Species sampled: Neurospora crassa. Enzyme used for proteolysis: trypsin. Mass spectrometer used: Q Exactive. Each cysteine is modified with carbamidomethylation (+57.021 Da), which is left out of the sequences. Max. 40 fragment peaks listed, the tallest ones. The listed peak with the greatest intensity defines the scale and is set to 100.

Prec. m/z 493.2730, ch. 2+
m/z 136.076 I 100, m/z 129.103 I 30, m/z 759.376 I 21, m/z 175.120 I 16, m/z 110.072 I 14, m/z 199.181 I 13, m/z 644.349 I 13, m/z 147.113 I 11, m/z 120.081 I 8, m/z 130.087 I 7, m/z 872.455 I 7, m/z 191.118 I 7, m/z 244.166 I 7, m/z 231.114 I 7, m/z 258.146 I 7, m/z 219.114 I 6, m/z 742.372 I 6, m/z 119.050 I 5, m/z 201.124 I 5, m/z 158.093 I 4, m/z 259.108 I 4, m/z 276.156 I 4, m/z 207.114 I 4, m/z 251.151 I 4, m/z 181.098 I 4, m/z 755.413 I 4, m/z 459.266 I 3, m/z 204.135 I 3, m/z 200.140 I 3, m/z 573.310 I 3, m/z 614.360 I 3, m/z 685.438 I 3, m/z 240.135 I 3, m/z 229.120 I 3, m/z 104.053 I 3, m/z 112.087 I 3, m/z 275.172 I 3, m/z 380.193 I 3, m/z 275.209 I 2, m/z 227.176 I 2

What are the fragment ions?
175.120 (y1); 459.266 (y4); 573.310 (y5); 644.349 (y6); 759.376 (y7); 380.193 (y7++); 872.455 (y8); 227.176 (b2); 158.093 (y1-NH3); 199.181 (a2); 112.087 (imm(R-NH3))

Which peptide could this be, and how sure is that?
ILDANGQVR
Posterior probability: 99%
Competing matches: none close